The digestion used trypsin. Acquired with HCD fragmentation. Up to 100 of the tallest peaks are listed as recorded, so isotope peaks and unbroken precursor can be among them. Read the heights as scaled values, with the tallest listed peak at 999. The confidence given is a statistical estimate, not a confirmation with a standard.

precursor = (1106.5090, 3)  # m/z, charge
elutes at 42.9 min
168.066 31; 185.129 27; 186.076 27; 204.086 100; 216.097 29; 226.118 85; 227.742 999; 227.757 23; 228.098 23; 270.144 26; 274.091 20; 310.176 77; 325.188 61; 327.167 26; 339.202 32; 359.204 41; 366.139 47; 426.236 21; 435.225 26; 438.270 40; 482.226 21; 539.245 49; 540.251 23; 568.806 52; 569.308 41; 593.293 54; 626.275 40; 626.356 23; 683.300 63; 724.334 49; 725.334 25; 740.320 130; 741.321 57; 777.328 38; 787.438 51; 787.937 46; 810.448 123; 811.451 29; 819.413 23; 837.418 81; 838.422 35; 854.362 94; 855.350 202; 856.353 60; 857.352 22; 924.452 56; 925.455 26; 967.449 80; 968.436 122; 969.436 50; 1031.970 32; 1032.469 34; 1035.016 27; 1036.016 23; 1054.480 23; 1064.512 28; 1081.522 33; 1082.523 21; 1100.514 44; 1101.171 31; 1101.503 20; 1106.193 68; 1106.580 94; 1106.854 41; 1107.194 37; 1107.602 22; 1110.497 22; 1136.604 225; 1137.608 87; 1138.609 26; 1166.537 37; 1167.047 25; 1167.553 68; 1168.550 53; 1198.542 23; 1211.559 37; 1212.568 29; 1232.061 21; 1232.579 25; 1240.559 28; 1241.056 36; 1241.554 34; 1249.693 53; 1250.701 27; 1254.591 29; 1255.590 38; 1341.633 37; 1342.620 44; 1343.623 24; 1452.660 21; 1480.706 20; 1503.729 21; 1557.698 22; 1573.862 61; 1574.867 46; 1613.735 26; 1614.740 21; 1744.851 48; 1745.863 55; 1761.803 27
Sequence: LAYSSAMLSSAESSLDFSQSSSLLNGGSGGDYK selected as M+1, moderate, 65% or LAYSSAMLSSAESSLDFSQSSSLLN(+0.98)GGSGGDYK, very low, 20% or anything else, very low, 15%
Observed mass: 3316.505 Da (M+1 peak)
Ion assignments, assuming the first:
185.129 b2
310.176 y2
435.225 b4
482.226 y4
539.245 y5
540.251 y5 isotope
593.293 b6
626.275 y6
683.300 y7
724.334 b7
725.334 b7 isotope
740.320 y8
741.321 y8 isotope
819.413 b8-H2O
837.418 b8
838.422 b8 isotope
854.362 y9
924.452 b9
925.455 b9 isotope
967.449 y10
1064.512 b11-H2O
1100.514 p-NH3+++
1167.553 y12
1168.550 y12 isotope
1211.559 b12
1212.568 b12 isotope
1240.559 y25++
1241.056 y25++ isotope
1241.554 y25++ 2nd isotope
1254.591 y13
1255.590 y13 isotope
1341.633 y14
1452.660 y15-NH3
1480.706 b15-H2O
1557.698 y31-H2O++
1613.735 b16
1614.740 b16 isotope